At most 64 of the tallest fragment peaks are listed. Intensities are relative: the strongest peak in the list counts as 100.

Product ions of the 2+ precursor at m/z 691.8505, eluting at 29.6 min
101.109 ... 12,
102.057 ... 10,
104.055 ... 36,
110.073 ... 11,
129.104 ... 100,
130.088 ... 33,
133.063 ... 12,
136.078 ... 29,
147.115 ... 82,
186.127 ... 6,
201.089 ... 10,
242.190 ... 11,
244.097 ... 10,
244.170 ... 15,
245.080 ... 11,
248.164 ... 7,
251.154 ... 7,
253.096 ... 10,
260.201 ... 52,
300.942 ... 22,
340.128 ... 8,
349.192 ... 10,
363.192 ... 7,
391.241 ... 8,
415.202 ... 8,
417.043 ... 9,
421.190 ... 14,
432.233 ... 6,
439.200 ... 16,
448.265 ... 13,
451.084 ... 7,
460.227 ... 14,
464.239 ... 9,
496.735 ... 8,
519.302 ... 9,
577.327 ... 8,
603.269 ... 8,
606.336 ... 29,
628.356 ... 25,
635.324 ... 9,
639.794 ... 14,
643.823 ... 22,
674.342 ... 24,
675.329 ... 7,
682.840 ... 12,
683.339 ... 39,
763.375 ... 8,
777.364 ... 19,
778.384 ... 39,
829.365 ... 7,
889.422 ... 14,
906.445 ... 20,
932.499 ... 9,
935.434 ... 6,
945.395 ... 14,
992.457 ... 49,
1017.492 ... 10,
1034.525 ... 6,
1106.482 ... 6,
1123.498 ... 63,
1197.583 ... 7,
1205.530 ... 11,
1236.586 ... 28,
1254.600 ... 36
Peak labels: 147.115 is y1, 260.201 is y2, 391.241 is y3, 448.265 is y4, 519.302 is y5, 606.336 is y6, 778.384 is y8, 906.445 is y9, 1197.583 is y11, 1254.600 is y12, 186.127 is b2, 349.192 is b3, 777.364 is b7, 935.434 is b9, 992.457 is b10, 496.735 is b10++, 1123.498 is b11, 1236.586 is b12, 129.104 is y1-H2O, 130.088 is y1-NH3, 242.190 is y2-H2O, 889.422 is y9-NH3, 460.227 is b4-NH3, 1106.482 is b11-NH3, 101.109 is a1, 682.840 is parent-H2O++, 683.339 is parent-NH3++, 104.055 is immonium M, 136.078 is immonium Y
Likeliest peptide: KGYQQGDSAGMLK
Confidence in the match: 99%
PTMs: none | Theoretical neutral mass: 1381.6660 Da | Precursor error: +14.8 ppm | Intensity explained: 67% | Bond coverage: 11 of 12 | Source protein: DNA polymerase III subunit delta (holA, A0AAW9JTY9) | Residues: 272-284 | Protein's organism: Carnobacterium maltaromaticum | Order taken from the database: G6-D7

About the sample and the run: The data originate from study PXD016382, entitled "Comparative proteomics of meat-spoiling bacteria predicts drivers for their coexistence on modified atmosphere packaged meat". The sample: material: bacterial cells; medium: meat simulation medium; time: exponential growth phase. For digestion, trypsin was used. The mass spectrometer used was Q Exactive HF-X, with HCD as the fragmentation method.